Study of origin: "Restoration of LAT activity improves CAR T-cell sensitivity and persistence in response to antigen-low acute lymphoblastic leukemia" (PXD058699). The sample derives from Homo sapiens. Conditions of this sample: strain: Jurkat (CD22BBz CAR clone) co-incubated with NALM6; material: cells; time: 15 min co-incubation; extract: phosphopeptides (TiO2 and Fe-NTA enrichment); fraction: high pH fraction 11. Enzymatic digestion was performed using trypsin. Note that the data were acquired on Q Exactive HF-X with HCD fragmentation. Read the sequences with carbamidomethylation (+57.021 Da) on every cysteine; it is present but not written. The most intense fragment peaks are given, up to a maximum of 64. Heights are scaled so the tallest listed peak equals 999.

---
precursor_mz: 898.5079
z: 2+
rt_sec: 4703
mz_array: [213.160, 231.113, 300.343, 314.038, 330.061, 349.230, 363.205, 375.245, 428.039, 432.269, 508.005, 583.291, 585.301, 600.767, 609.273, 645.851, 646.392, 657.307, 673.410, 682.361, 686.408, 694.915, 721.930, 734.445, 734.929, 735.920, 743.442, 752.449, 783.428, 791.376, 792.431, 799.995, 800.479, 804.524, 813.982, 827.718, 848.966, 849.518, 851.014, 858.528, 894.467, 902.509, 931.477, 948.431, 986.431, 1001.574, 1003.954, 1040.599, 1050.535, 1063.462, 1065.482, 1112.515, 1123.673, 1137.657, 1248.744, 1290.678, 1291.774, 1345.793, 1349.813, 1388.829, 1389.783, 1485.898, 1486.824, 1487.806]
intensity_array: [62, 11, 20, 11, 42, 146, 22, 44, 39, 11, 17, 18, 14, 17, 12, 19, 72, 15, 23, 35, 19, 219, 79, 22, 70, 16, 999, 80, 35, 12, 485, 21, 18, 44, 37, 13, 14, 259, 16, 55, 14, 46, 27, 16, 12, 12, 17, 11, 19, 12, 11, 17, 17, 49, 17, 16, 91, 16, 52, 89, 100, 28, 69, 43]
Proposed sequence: VLPPPAGYVPIR[Label:13C(6)]T[Phospho]PAR[Label:13C(6)]
Est. probability: 0.99
Calculated monoisotopic mass: 1794.9948 Da
Error: +3.6 ppm
Share of listed intensity explained: 68%
Backbone bonds with an ion: 5 of 15
Source protein: Splicing factor 3B subunit 1 (SF3B1, O75533)
Order not fixed by the main ion series: P3-Y8, P10-T13, P14-R16
Ions assigned: 743.442 = y14-H3PO4++, 792.431 = y14++, 849.518 = prec-H3PO4++, 694.915 = y13-H3PO4++, 349.230 = y3, 1291.774 = y12-H3PO4, 1388.829 = y13-H3PO4, 646.392 = y12-H3PO4++, 213.160 = b2, 1349.813 = b13-H3PO4, 902.509 = y7, 804.524 = y7-H3PO4, 783.428 = y14-H2O++, 363.205 = PPPA internal, 583.291 = PPPAGY internal, 1123.673 = y10-H3PO4, 585.301 = PPAGYV internal, 848.966 = y15++, 1001.574 = y8, 432.269 = y4-H3PO4